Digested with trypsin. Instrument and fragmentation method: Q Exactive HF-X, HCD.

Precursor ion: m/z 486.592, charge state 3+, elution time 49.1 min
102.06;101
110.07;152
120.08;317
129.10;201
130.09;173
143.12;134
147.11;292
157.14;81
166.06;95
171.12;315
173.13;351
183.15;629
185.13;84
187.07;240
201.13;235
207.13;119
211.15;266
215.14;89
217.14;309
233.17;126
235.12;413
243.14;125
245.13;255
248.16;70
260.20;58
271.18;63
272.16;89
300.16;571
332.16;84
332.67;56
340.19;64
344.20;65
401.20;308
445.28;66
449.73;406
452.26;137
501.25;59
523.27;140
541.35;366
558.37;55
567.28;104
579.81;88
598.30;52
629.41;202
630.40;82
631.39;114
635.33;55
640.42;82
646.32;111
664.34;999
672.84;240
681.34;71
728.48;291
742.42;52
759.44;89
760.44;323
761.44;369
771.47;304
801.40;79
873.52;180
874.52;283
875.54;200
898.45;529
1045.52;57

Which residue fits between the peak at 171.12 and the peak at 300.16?
The match is glutamate (E): gap 129.04, residue mass 129.04.

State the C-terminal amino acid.
Residue: lysine (K).

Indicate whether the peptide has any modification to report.
Yes. On the peptide: deamidation on N9.

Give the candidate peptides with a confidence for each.
LGELFPHPN[+0.9840]GFTK - 0.99

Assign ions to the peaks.
147.11 (y1), 248.16 (y2), 452.26 (y4), 567.28 (y5), 664.34 (y6), 332.67 (y6++), 801.40 (y7), 401.20 (y7++), 898.45 (y8), 449.73 (y8++), 1045.52 (y9), 523.27 (y9++), 579.81 (y10++), 672.84 (y12++), 171.12 (b2), 300.16 (b3), 129.10 (y1-H2O), 130.09 (y1-NH3), 646.32 (y6-H2O), 635.33 (y11-H2O++), 143.12 (a2), 272.16 (a3), 187.07 (int GE), 207.13 (int PH-CO), 215.14 (int EL-CO), 217.14 (int FP-CO), 235.12 (int PH), 243.14 (int EL), 245.13 (int FP), 102.06 (immonium E), 110.07 (immonium H), 120.08 (immonium F)

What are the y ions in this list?
y1, y2, y4, y5, y6, y7, y8, y9, y10 and y12.

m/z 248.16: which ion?
At m/z 248.16 the ion is y2, which denotes the last 2 residues (TK), charge 1+.

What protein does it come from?
Sucrose-6-phosphate hydrolase (KII88_00985, A0AB35FXG6, Leuconostoc gelidum), residues 129 to 141 (shared; other genes: 3).

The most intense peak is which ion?
m/z: 664.34 | Ion: y6 | Description: the last 6 residues (PNGFTK), charge 1+